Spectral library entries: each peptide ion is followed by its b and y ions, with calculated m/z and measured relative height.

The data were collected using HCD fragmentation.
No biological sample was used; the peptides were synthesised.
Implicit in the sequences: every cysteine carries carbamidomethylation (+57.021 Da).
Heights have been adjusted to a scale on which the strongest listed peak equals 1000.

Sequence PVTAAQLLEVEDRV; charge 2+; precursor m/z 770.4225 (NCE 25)
197.128; 869 b2 / 274.187; 188 y2 / 298.176; 635 b3 / 369.213; 514 b4 / 389.214; 264 y3 / 440.250; 563 b5 /
518.257; 426 y4 / 550.801; 18 y9^2 / 568.309; 533 b6 / 586.320; 27 y10^2 / 617.325; 452 y5 / 672.362; 147 y12^2 /
681.393; 548 b7 / 711.883; 351 b13^2 / 721.896; 35 y13^2 / 746.368; 786 y6 / 794.477; 277 b8 / 859.452; 1000 y7 /
923.520; 199 b9 / 972.536; 652 y8 / 1022.588; 125 b10 / 1100.595; 726 y9 / 1151.631; 47 b11 / 1171.632; 585 y10 /
1242.669; 361 y11 / 1266.658; 26 b12 / 1343.717; 855 y12 / 1442.785; 60 y13

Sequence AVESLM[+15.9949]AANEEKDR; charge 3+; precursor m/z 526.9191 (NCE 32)
171.113; 956 b2 / 175.119; 317 y1 / 274.145; 12 y4^2 / 290.146; 111 y2 / 300.155; 92 b3 / 338.667; 6 y5^2 /
387.187; 41 b4 / 395.688; 86 y6^2 / 418.241; 163 y3 / 431.207; 163 y7^2 / 466.725; 414 y8^2 / 540.243; 754 y9^2 /
547.283; 186 y4 / 596.785; 442 y10^2 / 640.301; 717 y11^2 / 645.306; 11 b12^2 / 647.307; 10 b6 / 676.326; 177 y5 /
704.822; 1000 y12^2 / 754.357; 57 y13^2 / 790.369; 467 y6 / 861.406; 485 y7 / 932.443; 603 y8 / 1079.479; 164 y9 /
1192.563; 14 y10

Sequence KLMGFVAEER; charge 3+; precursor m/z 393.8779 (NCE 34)
175.119; 574 y1 / 242.186; 60 b2 / 252.624; 28 y4^2 / 302.158; 63 y5^2 / 304.162; 529 y2 / 373.227; 43 b3 /
404.203; 11 y7^2 / 430.248; 151 b4 / 433.204; 418 y3 / 504.241; 1000 y4 / 577.317; 402 b5 / 603.310; 101 y5 /
676.385; 66 b6

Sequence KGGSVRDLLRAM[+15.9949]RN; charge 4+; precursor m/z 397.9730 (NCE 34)
133.061; 119 y1 / 186.124; 5 b2 / 254.121; 9 y4^2 / 289.162; 65 y2 / 330.177; 15 b4 / 332.171; 7 y5^2 /
350.690; 45 b7^2 / 385.232; 17 b11^3 / 387.549; 12 y9^3 / 388.713; 25 y6^2 / 407.233; 36 b8^2 / 420.572; 17 y10^3 /
429.246; 43 b5 / 436.197; 20 y3 / 445.255; 142 y7^2 / 449.582; 529 y11^3 / 463.775; 115 b9^2 / 468.589; 86 y12^3 /
487.597; 1000 y13^3 / 502.769; 61 y8^2 / 507.234; 50 y4 / 577.344; 13 b11^2

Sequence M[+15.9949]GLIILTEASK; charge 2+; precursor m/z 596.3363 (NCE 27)
147.113; 23 y1 / 205.064; 348 b2 / 234.145; 46 y2 / 305.182; 64 y3 / 318.148; 986 b3 / 431.232; 278 b4 /
434.225; 68 y4 / 437.766; 9 y8^2 / 494.308; 5 y9^2 / 535.272; 204 y5 / 544.316; 98 b5 / 648.356; 446 y6 /
657.400; 32 b6 / 758.448; 8 b7 / 761.440; 880 y7 / 874.524; 1000 y8 / 887.491; 5 b8 / 958.528; 6 b9 /
987.608; 117 y9 / 1044.630; 90 y10

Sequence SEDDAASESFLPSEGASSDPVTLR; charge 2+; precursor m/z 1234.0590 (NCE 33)
175.119; 72 y1 / 217.082; 55 b2 / 288.203; 34 y2 / 332.109; 41 b3 / 389.251; 47 y3 / 447.136; 58 b4 /
518.173; 75 b5 / 585.372; 1000 y5 / 589.210; 106 b6 / 658.328; 14 y13^2 / 676.242; 32 b7 / 700.399; 24 y6 /
714.870; 6 y14^2 / 787.431; 23 y7 / 805.285; 56 b8 / 874.463; 48 y8 / 892.317; 26 b9 / 945.500; 25 y9 /
1002.521; 132 y10 / 1039.385; 16 b10 / 1131.564; 25 y11 / 1152.469; 8 b11 / 1218.596; 41 y12 / 1315.649; 885 y13 /
1428.733; 125 y14 / 1575.801; 65 y15 / 1662.833; 67 y16 / 1791.876; 16 y17 / 1878.908; 26 y18 / 1949.945; 6 y19

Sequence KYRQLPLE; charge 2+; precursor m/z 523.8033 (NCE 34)
148.060; 411 y1 / 261.145; 198 y2 / 288.666; 10 b4^2 / 292.166; 15 b2 / 345.208; 282 b5^2 / 358.197; 598 y3 /
393.735; 1000 b6^2 / 448.267; 60 b3 / 450.277; 715 b7^2 / 471.281; 35 y4 / 576.325; 144 b4 / 689.409; 811 b5 /
755.441; 123 y6 / 786.462; 46 b6 / 899.546; 163 b7 / 918.504; 289 y7

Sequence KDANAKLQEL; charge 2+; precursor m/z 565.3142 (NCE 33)
132.102; 418 y1 / 244.129; 388 b2 / 261.145; 137 y2 / 314.674; 16 b6^2 / 315.166; 244 b3 / 389.203; 170 y3 /
429.209; 113 b4 / 435.246; 173 b8^2 / 499.767; 436 b9^2 / 500.246; 1000 b5 / 502.287; 80 y4 / 628.341; 432 b6 /
630.382; 348 y5 / 701.419; 254 y6 / 741.425; 386 b7 / 815.462; 176 y7 / 869.484; 343 b8 / 886.499; 328 y8 /
998.527; 55 b9 / 1001.526; 437 y9

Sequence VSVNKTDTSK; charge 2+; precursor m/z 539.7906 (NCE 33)
147.113; 798 y1 / 187.108; 421 b2 / 234.145; 301 y2 / 335.193; 365 y3 / 397.206; 253 y7^2 / 446.740; 222 y8^2 /
450.219; 125 y4 / 490.256; 1000 y9^2 / 551.267; 398 y5 / 679.362; 389 y6 / 793.405; 799 y7 / 892.473; 534 y8 /
979.505; 355 y9

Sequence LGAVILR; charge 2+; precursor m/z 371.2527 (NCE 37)
171.113; 593 b2 / 175.119; 638 y1 / 242.150; 124 b3 / 250.681; 3 y4^2 / 288.203; 167 y2 / 341.218; 168 b4 /
401.287; 358 y3 / 454.302; 17 b5 / 500.355; 234 y4 / 571.393; 263 y5 / 628.414; 1000 y6

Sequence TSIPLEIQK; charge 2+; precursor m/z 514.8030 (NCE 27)
147.113; 13 y1 / 189.087; 113 b2 / 275.171; 18 y2 / 302.171; 22 b3 / 364.221; 255 y6^2 / 388.255; 23 y3 /
420.763; 104 y7^2 / 517.298; 22 y4 / 630.382; 26 y5 / 727.435; 1000 y6 / 840.519; 80 y7 / 927.551; 19 y8

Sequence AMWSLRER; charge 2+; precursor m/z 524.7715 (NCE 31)
175.119; 996 y1 / 203.085; 341 b2 / 304.162; 163 y2 / 330.693; 112 y5^2 / 389.164; 110 b3 / 423.733; 1000 y6^2 /
460.263; 86 y3 / 476.196; 27 b4 / 489.253; 397 y7^2 / 573.347; 57 y4 / 660.379; 346 y5 / 745.381; 255 b6 /
846.458; 645 y6 / 874.424; 677 b7